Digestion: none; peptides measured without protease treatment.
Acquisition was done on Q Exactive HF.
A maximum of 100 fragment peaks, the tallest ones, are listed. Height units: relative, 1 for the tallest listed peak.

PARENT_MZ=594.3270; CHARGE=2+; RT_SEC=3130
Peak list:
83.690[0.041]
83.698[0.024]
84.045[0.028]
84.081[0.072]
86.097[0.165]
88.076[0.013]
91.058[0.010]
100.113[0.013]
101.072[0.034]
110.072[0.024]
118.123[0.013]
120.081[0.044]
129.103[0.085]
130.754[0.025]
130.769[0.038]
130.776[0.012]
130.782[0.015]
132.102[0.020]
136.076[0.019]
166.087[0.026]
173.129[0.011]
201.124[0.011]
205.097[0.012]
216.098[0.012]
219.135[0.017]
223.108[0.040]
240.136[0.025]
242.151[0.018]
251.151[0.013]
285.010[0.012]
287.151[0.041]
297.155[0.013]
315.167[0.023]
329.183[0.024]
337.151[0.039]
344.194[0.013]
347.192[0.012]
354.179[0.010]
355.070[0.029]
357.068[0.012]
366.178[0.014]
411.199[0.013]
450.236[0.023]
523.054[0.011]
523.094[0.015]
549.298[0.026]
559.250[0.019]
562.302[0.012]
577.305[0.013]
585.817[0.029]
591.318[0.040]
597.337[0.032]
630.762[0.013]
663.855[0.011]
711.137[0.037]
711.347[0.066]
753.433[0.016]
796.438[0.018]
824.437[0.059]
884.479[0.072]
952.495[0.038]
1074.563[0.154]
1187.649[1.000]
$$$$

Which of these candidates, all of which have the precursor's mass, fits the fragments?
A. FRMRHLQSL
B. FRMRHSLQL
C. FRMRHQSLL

A fits best. Matched b and y fragment ions: 7 for A, 5 for B and 5 for C.

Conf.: firm, 99%
Annotated peaks:
84.045 → immonium Q-NH3
86.097 → immonium L/I
101.072 → immonium Q
110.072 → immonium H
120.081 → immonium F
132.102 → y1
201.124 → y2-H2O
219.135 → y2
287.151 → b2-NH3
329.183 → y3-H2O
347.192 → y3
585.817 → prec-NH3²⁺
591.318 → b4
597.337 → y5
711.347 → b5-NH3
753.433 → y6
824.437 → b6-NH3
884.479 → y7
952.495 → b7-NH3
1187.649 → prec